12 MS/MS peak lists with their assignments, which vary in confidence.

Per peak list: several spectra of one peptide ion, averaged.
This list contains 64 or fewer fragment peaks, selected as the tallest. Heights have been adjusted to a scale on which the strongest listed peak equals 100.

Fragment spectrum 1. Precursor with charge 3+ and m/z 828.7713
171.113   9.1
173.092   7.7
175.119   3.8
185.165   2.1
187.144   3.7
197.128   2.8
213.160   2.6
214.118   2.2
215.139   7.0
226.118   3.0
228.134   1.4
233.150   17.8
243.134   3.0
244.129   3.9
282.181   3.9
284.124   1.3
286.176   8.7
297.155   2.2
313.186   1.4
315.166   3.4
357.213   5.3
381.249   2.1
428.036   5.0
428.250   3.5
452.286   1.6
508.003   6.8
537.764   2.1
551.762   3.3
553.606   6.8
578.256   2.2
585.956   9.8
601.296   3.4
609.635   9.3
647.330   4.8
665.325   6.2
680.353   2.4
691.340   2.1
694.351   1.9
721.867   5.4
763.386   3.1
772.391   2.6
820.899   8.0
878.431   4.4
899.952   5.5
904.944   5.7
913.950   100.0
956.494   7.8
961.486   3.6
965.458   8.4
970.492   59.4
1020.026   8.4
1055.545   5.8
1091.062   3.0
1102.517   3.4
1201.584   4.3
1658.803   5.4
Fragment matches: 233.150: y(2); 578.256: b(4); 691.340: b(5); 965.458: b(7); 1102.517: b(8); 551.762: b(8)^2+; 1201.584: b(9); 601.296: b(9)^2+; 665.325: b(10)^2+; 721.867: b(11)^2+; 772.391: b(12)^2+; 1658.803: b(13); 878.431: b(14)^2+; 913.950: b(15)^2+; 970.492: b(16)^2+; 1020.026: b(17)^2+; 1055.545: b(18)^2+; 1091.062: b(19)^2+; 215.139: y(2)-H2O; 286.176: y(3)-H2O; 357.213: y(4)-H2O; 428.250: y(5)-H2O; 763.386: b(12)-H2O^2+; 820.899: b(13)-H2O^2+; 904.944: b(15)-H2O^2+; 961.486: b(16)-H2O^2+; 171.113: int VA; 173.092: int AT; 185.165: int IV-CO; 213.160: int IV; 214.118: int AAA; 226.118: int AAT-H2O; 228.134: int VQ; 243.134: int EL; 244.129: int AAT; 282.181: int PAI; 284.124: int DPA; 313.186: int VAAA; 315.166: int AAAT; 381.249: int PAIV; 452.286: int PAIVA
First choice: ERYELHHHVQITDPAIVAAATL 99%

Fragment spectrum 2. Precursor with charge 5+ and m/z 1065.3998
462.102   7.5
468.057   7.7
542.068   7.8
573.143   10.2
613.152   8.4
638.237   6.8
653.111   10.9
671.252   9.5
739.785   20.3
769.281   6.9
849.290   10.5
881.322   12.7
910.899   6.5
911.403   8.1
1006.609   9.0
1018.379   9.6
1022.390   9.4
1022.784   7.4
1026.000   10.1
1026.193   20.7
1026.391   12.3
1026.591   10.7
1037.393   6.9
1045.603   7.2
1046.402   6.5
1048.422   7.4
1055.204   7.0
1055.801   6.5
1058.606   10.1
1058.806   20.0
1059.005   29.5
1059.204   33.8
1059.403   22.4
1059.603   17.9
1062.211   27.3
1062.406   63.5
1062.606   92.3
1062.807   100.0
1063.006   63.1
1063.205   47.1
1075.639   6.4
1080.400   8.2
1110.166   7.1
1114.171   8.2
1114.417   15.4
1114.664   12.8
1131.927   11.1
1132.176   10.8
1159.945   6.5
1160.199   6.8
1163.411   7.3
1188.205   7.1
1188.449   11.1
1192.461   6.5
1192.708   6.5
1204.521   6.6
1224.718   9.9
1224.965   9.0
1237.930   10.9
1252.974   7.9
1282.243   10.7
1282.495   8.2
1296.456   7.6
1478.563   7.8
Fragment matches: 1204.521: b(11); 910.899: b(17)^2+; 1282.495: b(22)^2+; 671.252: b(6)-H2O; 911.403: b(17)^2+ M+1
First choice: EATEEELAHGHVHGAHDHHHDH(ph)DGC(cam)C(cam)GGHGHDHGHEHGGEGC(cam)C(cam)GGKGN(deam)G 60%

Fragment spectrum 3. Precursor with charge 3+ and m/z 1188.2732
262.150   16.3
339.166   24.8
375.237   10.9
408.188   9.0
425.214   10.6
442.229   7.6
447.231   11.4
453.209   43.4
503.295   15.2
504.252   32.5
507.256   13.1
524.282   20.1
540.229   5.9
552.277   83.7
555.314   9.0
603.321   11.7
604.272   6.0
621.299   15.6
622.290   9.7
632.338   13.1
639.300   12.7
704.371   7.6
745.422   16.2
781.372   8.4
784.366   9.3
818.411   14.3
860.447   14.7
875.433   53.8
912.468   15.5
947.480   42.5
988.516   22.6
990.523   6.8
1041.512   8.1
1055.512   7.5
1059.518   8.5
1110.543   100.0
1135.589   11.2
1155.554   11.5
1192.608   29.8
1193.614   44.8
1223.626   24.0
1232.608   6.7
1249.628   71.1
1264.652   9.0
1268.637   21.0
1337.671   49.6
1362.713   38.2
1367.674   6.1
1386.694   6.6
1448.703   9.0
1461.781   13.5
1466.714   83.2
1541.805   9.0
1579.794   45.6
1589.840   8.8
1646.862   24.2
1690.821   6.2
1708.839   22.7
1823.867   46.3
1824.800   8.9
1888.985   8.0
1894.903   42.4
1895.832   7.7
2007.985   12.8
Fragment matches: 262.150: y(2); 375.237: y(3); 503.295: y(4); 632.338: y(5); 745.422: y(6); 860.447: y(7); 947.480: y(8); 1110.543: y(9); 1223.626: y(10); 1337.671: y(11); 1466.714: y(12); 1579.794: y(13); 1708.839: y(14); 1823.867: y(15); 1894.903: y(16); 2007.985: y(17); 1448.703: y(12)-H2O; 1690.821: y(14)-H2O
First choice: E(pyro)LLLDLFETKIEQ(deam)LADEIENIYSDLEQLSR 99%

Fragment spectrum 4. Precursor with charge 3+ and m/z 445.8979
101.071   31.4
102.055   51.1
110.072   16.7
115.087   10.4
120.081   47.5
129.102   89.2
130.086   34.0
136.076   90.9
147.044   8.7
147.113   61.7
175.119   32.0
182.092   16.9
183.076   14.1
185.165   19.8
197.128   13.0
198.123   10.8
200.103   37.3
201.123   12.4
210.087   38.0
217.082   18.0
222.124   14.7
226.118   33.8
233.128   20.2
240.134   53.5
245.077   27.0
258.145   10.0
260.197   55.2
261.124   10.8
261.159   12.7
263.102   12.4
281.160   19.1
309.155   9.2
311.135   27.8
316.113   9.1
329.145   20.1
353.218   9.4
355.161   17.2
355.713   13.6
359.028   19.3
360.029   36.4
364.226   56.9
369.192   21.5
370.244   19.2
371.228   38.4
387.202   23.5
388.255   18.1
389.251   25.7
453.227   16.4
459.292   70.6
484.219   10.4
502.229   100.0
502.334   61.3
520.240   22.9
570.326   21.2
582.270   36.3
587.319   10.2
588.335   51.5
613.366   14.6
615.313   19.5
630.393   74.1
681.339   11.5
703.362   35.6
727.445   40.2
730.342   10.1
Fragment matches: 147.113: y(1); 260.197: y(2); 388.255: y(3); 459.292: y(4); 588.335: y(5); 703.362: y(6); 258.145: b(2); 520.240: b(4); 129.102: y(1)-H2O; 130.086: y(1)-NH3; 370.244: y(3)-H2O; 371.228: y(3)-NH3; 570.326: y(5)-H2O; 240.134: b(2)-H2O; 387.202: b(3)-H2O; 502.229: b(4)-H2O; 615.313: b(5)-H2O; 730.342: b(6)-H2O; 102.055: a(1); 311.135: int EAQ-H2O; 316.113: int DEA; 329.145: int EAQ; 101.071: imm. Q; 120.081: imm. F
First choice: EKFDLDEAQLK 99%

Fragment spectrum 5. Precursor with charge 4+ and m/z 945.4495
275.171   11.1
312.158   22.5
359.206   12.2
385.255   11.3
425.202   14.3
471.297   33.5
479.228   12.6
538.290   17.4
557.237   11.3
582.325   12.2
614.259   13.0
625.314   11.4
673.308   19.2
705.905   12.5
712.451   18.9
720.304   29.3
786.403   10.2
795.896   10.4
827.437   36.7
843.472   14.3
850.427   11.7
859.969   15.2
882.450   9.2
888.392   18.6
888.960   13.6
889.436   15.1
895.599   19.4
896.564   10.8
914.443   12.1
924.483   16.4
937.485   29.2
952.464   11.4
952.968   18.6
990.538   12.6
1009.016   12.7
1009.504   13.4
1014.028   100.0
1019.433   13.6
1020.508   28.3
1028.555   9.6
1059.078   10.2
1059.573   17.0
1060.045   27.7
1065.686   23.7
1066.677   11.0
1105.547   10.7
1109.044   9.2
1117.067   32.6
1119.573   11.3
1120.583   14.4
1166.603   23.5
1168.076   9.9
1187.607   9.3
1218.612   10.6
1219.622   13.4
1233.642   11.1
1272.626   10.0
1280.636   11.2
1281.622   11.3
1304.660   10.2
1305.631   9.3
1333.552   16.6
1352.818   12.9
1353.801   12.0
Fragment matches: 479.228: y(5); 673.308: y(7); 786.403: y(8); 1105.547: y(11); 1233.642: y(12); 952.464: y(18)^2+; 1009.016: y(19)^2+; 1117.067: y(21)^2+; 1166.603: y(22)^2+; 1280.636: y(24)^2+; 1020.508: y(29)^3+; 312.158: b(3); 557.237: b(5); 720.304: b(6); 888.392: b(8); 1019.433: b(9); 850.427: y(16)-H2O^2+; 952.968: y(18)^2+ M+1; 1009.504: y(19)^2+ M+1
First choice: DPVMNYPAMAQ(deam)DLVDTLDAQQIDKATFIGHSMGGK 40%; or DPVMNYPAMAQDLVDTLDAQQ(deam)IDKATFIGHSMGGK 35%; or DPVMNYPAMAQDLVDTLDAQ(deam)QIDKATFIGHSMGGK 5%

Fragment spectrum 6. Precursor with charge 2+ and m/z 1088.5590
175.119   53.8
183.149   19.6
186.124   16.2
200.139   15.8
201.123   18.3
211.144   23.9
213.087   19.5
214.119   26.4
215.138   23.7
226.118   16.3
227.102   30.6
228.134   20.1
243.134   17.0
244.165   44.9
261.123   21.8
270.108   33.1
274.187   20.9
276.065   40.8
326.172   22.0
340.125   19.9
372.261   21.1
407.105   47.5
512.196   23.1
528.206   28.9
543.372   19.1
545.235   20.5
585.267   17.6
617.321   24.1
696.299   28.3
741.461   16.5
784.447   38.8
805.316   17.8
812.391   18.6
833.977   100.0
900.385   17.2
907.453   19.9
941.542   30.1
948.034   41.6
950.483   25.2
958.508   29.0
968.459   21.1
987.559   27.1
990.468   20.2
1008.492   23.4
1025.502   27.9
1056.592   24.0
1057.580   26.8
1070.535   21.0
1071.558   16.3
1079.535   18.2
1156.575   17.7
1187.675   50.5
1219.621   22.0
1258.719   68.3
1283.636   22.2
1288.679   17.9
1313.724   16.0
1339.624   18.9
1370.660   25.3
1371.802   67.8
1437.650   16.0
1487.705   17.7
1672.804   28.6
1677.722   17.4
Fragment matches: 244.165: y(2); 372.261: y(3); 741.461: y(7); 941.542: y(9); 1187.675: y(11); 1258.719: y(12); 1371.802: y(13); 805.316: b(7); 528.206: b(5)-H2O; 900.385: b(8)-H2O; 270.108: int GPD; 585.267: int PDC(cam)VL
First choice: EFGPDC(cam)VLAVFAELNAAKPK 90%

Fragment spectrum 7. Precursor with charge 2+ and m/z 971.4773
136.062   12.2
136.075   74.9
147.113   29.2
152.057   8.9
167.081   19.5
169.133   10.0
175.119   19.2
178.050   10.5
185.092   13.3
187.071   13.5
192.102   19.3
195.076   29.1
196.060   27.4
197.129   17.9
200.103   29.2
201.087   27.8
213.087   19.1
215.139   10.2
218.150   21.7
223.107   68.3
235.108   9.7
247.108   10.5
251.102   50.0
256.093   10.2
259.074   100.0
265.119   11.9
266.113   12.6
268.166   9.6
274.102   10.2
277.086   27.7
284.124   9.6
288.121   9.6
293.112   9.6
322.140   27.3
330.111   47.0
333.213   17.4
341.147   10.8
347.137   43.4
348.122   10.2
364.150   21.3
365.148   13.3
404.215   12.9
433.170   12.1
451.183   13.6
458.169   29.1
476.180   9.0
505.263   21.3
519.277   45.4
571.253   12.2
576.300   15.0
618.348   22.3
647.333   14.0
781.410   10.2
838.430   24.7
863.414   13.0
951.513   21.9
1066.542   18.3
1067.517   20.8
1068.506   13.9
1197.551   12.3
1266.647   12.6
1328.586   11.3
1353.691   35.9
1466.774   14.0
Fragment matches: 147.113: y(1); 333.213: y(3); 519.277: y(5); 618.348: y(6); 781.410: y(7); 838.430: y(8); 951.513: y(9); 1066.542: y(10); 1266.647: y(12); 1353.691: y(13); 1466.774: y(14); 277.086: b(2); 348.122: b(3); 476.180: b(4); 213.087: b(2)-CH4SO; 259.074: b(2)-H2O; 284.124: b(3)-CH4SO; 330.111: b(3)-H2O; 458.169: b(4)-H2O; 571.253: b(5)-H2O; 187.071: int GE; 200.103: int AQ; 256.093: int GES-H2O; 274.102: int GES; 347.137: int M(ox)AQ; 136.075: imm. Y
First choice: EM(ox)AQISSLDLGYVGESVK 99%

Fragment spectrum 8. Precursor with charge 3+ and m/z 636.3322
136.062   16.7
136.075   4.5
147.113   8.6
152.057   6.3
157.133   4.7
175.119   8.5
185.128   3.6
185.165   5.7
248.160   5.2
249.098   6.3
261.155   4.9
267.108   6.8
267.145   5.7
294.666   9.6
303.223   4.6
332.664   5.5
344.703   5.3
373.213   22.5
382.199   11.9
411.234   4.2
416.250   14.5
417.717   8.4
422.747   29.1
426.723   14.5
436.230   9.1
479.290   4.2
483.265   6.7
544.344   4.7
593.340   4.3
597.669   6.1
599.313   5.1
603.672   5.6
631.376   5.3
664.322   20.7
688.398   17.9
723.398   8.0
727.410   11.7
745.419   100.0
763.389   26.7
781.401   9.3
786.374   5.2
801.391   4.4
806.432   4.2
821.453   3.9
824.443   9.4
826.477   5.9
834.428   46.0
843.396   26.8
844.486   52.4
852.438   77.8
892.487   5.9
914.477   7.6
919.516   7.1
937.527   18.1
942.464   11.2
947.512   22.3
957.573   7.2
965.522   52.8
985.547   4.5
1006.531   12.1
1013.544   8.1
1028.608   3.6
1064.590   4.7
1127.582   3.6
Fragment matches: 147.113: y(1); 248.160: y(2); 786.374: y(7); 843.396: y(8); 942.464: y(9); 781.401: b(7); 852.438: b(8); 426.723: b(8)^2+; 965.522: b(9); 483.265: b(9)^2+; 1064.590: b(10); 416.250: y(4)-H3PO4; 544.344: y(5)-H3PO4; 631.376: y(6)-H3PO4; 688.398: y(7)-H3PO4; 344.703: y(7)-H3PO4^2+; 745.419: y(8)-H3PO4; 373.213: y(8)-H3PO4^2+; 844.486: y(9)-H3PO4; 422.747: y(9)-H3PO4^2+; 957.573: y(10)-H3PO4; 479.290: y(10)-H3PO4^2+; 1028.608: y(11)-H3PO4; 436.230: b(4)-H2O; 267.145: b(5)-H2O^2+; 664.322: b(6)-H2O; 332.664: b(6)-H2O^2+; 763.389: b(7)-H2O; 382.199: b(7)-H2O^2+; 834.428: b(8)-H2O; 417.717: b(8)-H2O^2+; 947.512: b(9)-H2O; 824.443: a(8); 937.527: a(9); 603.672: prec-H3PO4^3+; 157.133: int AI-CO; 185.128: int AI
First choice: EPARPMVAIVGGSKVS(ph)TK 80%; or EPARPMVAIVGGSKVST(ph)K 15%

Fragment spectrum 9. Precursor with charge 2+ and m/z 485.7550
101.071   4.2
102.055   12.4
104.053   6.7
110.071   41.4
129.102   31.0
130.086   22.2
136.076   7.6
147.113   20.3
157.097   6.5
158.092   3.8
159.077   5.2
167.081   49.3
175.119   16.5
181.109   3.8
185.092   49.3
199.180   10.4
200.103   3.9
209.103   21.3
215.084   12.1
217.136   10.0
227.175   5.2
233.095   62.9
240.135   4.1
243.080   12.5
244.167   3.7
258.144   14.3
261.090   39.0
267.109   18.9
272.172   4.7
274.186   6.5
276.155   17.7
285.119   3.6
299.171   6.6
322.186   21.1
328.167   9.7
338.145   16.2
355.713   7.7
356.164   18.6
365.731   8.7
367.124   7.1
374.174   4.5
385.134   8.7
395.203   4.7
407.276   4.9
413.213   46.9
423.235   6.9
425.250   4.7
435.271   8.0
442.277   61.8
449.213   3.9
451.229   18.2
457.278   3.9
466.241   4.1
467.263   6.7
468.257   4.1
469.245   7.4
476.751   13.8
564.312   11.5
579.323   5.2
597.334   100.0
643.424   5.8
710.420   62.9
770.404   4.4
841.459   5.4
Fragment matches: 147.113: y(1); 276.155: y(2); 413.213: y(3); 597.334: y(5); 299.171: y(5)^2+; 710.420: y(6); 355.713: y(6)^2+; 841.459: y(7); 261.090: b(2); 374.174: b(3); 129.102: y(1)-H2O; 130.086: y(1)-NH3; 258.144: y(2)-H2O; 395.203: y(3)-H2O; 466.241: y(4)-H2O; 579.323: y(5)-H2O; 243.080: b(2)-H2O; 356.164: b(3)-H2O; 469.245: b(4)-H2O; 102.055: a(1); 233.095: a(2); 476.751: prec-H2O^2+; 181.109: int AH-CO; 199.180: int IL-CO; 209.103: int AH; 227.175: int IL; 267.109: int HE; 322.186: int LAH; 338.145: int AHE; 435.271: int ILAH; 451.229: int LAHE; 104.053: imm. M; 110.071: imm. H
First choice: EMILAHEK 99%

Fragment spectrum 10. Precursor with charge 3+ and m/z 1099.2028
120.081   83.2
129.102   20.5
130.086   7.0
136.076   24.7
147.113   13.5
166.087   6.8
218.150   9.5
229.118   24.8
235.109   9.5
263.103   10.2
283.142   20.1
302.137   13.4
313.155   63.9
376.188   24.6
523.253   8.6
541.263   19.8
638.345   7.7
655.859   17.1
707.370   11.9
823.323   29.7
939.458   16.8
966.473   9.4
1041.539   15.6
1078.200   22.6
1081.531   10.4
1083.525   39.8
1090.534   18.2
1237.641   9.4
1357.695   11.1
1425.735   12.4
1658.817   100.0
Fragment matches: 147.113: y(1); 218.150: y(2); 638.345: y(6); 1041.539: y(10); 655.859: y(13)^2+; 1425.735: y(14); 823.323: b(7); 129.102: y(1)-H2O; 130.086: y(1)-NH3; 120.081: imm. F; 136.076: imm. Y
First choice: DRGDTYN(deam)GQFFTSGPLIDGVLGM(ox)KAYGSLAK 60%

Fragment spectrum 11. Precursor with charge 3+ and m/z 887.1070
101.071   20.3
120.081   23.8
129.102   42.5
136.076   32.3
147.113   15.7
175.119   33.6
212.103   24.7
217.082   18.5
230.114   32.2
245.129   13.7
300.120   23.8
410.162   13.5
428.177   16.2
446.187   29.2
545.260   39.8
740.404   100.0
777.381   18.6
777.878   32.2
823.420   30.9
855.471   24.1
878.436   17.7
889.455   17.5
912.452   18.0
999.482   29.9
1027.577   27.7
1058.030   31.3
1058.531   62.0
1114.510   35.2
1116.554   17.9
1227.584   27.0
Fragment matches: 175.119: y(1); 740.404: y(7); 912.452: y(9); 999.482: y(10); 1114.510: y(11); 1227.584: y(12); 1058.030: y(20)^2+; 217.082: b(2); 446.187: b(4); 545.260: b(5); 777.381: y(15)-NH3^2+; 300.120: b(3)-H2O; 428.177: b(4)-H2O; 212.103: int PN; 230.114: int TQ; 245.129: int MI; 101.071: imm. Q; 777.878: y(15)-NH3^2+ M+1; 1058.531: y(20)^2+ M+1
First choice: DTTQVPSTMKVMILDSGDPNGPLSR 90%

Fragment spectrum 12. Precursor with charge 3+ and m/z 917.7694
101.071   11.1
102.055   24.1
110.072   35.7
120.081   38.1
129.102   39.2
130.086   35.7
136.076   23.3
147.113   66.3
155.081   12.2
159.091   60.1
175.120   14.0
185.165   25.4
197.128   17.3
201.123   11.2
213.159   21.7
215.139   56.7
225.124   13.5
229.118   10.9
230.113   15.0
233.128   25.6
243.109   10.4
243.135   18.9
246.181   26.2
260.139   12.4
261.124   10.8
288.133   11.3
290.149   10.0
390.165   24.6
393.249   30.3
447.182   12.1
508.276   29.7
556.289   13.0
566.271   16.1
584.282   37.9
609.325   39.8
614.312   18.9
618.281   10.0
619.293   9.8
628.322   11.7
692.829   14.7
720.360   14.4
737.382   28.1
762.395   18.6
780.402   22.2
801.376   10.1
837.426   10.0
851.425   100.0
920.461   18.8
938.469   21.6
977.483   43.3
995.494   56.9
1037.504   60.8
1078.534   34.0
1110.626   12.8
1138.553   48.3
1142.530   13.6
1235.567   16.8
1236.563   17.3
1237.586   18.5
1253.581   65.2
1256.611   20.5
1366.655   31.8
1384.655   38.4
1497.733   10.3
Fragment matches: 147.113: y(1); 246.181: y(2); 393.249: y(3); 197.128: y(3)^2+; 508.276: y(4); 609.325: y(5); 737.382: y(6); 243.135: b(2); 584.282: b(5); 780.402: b(7); 837.426: b(8); 938.469: b(9); 995.494: b(10); 1384.655: b(13); 692.829: b(13)^2+; 1497.733: b(14); 129.102: y(1)-H2O; 130.086: y(1)-NH3; 720.360: y(6)-NH3; 1236.563: y(10)-H2O; 225.124: b(2)-H2O; 566.271: b(5)-H2O; 762.395: b(7)-H2O; 920.461: b(9)-H2O; 977.483: b(10)-H2O; 102.055: a(1); 215.139: a(2); 556.289: a(5); 155.081: int GP; 201.123: int LD-CO; 229.118: int LD; 230.113: int QT; 233.128: int PY-CO; 260.139: int TW-CO; 261.124: int PY; 288.133: int TW; 390.165: int PYE; 447.182: int GPYE; 618.281: int PYELD; 101.071: imm. Q; 110.072: imm. H; 120.081: imm. F; 136.076: imm. Y; 159.091: imm. W; 1237.586: y(10)-H2O M+1
First choice: EIGFHPVGTGPYELDTWN(deam)QTDFVK 99%

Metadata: Source organism: Escherichia coli. Fragment ions were generated by HCD.